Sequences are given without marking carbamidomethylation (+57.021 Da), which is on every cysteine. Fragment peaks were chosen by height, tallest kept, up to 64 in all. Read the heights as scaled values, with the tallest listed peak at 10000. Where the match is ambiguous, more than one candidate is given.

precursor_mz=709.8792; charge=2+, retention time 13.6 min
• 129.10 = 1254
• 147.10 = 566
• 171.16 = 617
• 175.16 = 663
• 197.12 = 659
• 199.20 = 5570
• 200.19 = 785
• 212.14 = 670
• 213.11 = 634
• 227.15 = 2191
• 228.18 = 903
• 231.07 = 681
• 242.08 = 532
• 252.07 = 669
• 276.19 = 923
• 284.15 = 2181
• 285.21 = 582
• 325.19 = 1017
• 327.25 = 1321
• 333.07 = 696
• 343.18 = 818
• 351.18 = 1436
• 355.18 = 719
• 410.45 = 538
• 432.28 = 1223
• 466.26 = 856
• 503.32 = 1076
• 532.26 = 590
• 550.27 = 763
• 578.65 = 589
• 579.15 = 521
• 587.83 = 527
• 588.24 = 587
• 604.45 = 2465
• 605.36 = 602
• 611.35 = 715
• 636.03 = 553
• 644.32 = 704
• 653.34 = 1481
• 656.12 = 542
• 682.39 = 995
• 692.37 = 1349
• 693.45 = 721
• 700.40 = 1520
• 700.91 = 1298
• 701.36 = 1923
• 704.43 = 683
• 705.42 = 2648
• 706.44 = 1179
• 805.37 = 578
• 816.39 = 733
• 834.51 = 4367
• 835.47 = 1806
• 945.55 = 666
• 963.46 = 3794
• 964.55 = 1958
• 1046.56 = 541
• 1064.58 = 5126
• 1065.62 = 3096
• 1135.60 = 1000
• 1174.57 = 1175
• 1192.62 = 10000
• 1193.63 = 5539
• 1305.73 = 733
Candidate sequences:
  ILGATEETTAGVTR (0.99)
Mods: none | Monoisotopic mass: 1417.7413 Da | Precursor mass error: +1.8 ppm | Protein's organism: Nitrosopumilus maritimus | Neutral mass: 1417.744 Da
Fragment assignments: 175.16: y1, 199.20: a2, 227.15: b2, 276.19: y2, 284.15: b3, 327.25: a4, 355.18: b4, 432.28: y4, 503.32: y5, 587.83: y12-H2O++, 604.45: y6, 605.36: y6 isotope, 644.32: y13-H2O++, 653.34: y13++, 700.91: prec-H2O++, 705.42: y7, 706.44: y7 isotope, 816.39: y8-H2O, 834.51: y8, 835.47: y8 isotope, 945.55: y9-H2O, 963.46: y9, 964.55: y9 isotope, 1046.56: y10-H2O, 1064.58: y10, 1065.62: y10 isotope, 1135.60: y11, 1174.57: y12-H2O, 1192.62: y12, 1193.63: y12 isotope, 1305.73: y13

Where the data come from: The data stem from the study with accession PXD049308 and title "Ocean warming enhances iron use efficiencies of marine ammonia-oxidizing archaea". The sample was prepared from Nitrosopumilus maritimus SCM1. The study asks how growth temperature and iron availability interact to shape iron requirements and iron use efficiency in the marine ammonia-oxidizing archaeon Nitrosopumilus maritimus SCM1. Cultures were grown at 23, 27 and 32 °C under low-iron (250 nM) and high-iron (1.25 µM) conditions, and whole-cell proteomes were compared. Mid-exponential cells; proteins extracted by modified bead-beating method, trypsin digested; LC-MS/MS on Dionex nanoLC coupled to Thermo Orbitrap Fusion. Recorded for this sample: strain: SCM1; material: whole cells; medium: trace metal clean medium with 1 mM ammonia. Protein digestion was performed with trypsin. The instrument in this experiment was Orbitrap Fusion. Fragment tolerance: 0.5 m/z.